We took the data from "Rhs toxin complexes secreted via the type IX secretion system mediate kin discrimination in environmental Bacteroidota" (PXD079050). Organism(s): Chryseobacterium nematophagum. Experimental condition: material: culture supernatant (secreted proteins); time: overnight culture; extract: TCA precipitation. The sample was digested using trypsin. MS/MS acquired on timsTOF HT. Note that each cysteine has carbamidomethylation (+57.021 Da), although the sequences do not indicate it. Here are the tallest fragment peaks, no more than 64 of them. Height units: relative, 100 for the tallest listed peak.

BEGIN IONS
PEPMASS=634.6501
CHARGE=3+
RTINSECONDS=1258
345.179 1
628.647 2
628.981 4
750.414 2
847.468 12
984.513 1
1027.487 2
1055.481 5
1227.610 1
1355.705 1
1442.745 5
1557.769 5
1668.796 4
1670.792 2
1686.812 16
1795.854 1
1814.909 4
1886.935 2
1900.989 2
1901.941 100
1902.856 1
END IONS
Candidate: SKEDSKENHPDAIIYR
Conf.: confident, 99%
Mods: none
Calculated mass: 1900.9279 Da
Matched intensity: 96%
Protein match: Oxidoreductase (D1632_16710, A0A3M7L910)
Species: Chryseobacterium nematophagum
Measured neutral mass: 1900.928 Da
Assigned peaks:
m/z 345.179: b3
m/z 628.647: precursor-18^3
m/z 628.981: precursor-17^3
m/z 750.414: y6
m/z 847.468: y7
m/z 984.513: y8
m/z 1027.487: a9
m/z 1055.481: b9
m/z 1227.610: y10
m/z 1355.705: y11
m/z 1442.745: y12
m/z 1557.769: y13
m/z 1668.796: y14-18
m/z 1686.812: y14
m/z 1814.909: y15
m/z 1901.941: precursor